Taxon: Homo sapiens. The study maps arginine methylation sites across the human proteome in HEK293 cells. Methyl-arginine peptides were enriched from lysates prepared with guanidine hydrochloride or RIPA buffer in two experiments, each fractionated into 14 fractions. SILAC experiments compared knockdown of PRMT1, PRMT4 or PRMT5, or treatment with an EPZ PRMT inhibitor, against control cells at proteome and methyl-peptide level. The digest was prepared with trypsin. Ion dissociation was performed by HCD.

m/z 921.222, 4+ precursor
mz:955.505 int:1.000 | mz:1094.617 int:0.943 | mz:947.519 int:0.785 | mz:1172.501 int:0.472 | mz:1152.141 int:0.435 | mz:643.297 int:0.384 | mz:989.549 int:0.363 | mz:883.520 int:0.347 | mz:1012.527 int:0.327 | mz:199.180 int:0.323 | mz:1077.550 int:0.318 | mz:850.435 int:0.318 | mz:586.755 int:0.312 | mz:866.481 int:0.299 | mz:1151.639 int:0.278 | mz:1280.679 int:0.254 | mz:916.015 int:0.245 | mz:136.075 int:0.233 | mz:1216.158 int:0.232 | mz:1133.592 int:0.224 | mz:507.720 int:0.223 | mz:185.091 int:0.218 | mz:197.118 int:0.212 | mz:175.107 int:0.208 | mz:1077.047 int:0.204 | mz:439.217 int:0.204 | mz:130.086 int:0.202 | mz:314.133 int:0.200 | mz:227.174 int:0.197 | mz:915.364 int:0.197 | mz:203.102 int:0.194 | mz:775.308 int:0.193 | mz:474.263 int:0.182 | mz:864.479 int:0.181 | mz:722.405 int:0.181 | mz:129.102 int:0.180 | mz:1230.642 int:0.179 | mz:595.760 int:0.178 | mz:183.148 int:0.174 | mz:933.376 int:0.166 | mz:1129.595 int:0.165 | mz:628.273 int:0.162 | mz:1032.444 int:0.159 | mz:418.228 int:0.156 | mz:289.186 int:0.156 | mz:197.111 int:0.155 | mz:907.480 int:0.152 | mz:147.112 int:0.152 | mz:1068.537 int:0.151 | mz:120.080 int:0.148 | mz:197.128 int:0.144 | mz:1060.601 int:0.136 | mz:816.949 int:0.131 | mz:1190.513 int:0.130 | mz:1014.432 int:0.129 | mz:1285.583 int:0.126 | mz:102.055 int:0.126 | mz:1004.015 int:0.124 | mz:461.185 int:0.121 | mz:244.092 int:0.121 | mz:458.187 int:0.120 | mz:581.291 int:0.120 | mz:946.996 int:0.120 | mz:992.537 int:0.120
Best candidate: PQEC[Carbamidomethyl]LM[Oxidation]GTVGTLLLENPLGQNGLTHQGLLYEAAK, probability 99%
Modified residues: carbamidomethylation on C4 and oxidation on M6 | Molecular formula: C160H261N43O52S2 | Bond coverage: 18 of 33 | Species: Homo sapiens | Residues the ladder does not order: P1-L5, G7-T8, G10-T11, P17-L18, G19-L23, G27-L29
Marked peaks:
mz,ion
102.055,E immonium
129.102,y1-H2O
130.086,y1-NH3
136.075,Y immonium
147.112,y1
289.186,y3
418.228,y4
581.291,y5
628.273,b5
775.308,b6
850.435,y16²⁺
864.479,y8
915.364,b8-H2O
933.376,b8
946.996,y18-NH3²⁺
955.505,y18²⁺
992.537,y9
1004.015,y19-NH3²⁺
1012.527,y19²⁺
1014.432,b9-H2O
1032.444,b9
1068.537,y20-NH3²⁺
1077.047,y20²⁺
1077.550,y20²⁺+i
1129.595,y10
1133.592,y21²⁺
1172.501,b11-H2O
1190.513,b11
1230.642,y11
1285.583,b12-H2O